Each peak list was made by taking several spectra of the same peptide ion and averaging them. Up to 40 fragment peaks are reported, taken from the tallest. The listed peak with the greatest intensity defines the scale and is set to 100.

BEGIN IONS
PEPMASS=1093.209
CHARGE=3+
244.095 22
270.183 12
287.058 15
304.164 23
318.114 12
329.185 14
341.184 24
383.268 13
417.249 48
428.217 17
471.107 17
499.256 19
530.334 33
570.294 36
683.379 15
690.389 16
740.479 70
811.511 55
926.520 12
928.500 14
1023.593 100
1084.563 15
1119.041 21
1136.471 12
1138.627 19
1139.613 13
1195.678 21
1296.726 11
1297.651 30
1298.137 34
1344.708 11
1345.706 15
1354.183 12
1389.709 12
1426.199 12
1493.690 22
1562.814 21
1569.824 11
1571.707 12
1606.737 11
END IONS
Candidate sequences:
  AMDVDGMGDKIIDQLVEKEYVHTPADLFK, uncertain
Annotation:
ion	m/z
b3+	318.114
y6+	690.389
y8+	928.500

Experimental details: The sample originates from Escherichia coli. Fragmentation technique: HCD.